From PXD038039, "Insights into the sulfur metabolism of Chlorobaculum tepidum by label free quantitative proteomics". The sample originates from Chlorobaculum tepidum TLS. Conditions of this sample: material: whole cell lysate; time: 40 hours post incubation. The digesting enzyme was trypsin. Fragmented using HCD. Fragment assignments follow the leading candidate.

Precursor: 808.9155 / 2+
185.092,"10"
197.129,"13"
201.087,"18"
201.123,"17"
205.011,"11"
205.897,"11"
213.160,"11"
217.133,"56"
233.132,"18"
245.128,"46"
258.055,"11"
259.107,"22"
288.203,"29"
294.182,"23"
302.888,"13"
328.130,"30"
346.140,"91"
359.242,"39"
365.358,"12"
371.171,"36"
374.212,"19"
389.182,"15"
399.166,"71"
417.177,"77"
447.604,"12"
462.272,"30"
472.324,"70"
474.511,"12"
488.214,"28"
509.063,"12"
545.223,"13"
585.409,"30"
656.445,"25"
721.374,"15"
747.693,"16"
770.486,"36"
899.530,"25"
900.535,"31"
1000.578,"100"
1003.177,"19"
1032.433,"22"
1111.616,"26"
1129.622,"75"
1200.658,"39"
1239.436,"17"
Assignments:
  201.087 int(AE)
  259.107 b2
  288.203 y2
  328.130 b3-H2O
  346.140 b3
  359.242 y3
  389.182 a4
  399.166 b4-H2O
  417.177 b4
  472.324 y4
  488.214 b5
  585.409 y5
  656.445 y6
  770.486 y7
  899.530 y8
  1000.578 y9
  1032.433 b10
  1111.616 y10-H2O
  1129.622 y10
  1200.658 y11
Putative peptide: [Gln->pyro-Glu]-QFSAAETENAILALR (confident)
Modified residues: cyclisation to pyroglutamate on the N-terminus
Chemical formula: C71H113N19O24
Calculated mass: 1615.8206 Da
Explained intensity: 64%
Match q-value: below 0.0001
Stretches of unproven order: Q1-F2, L14-R15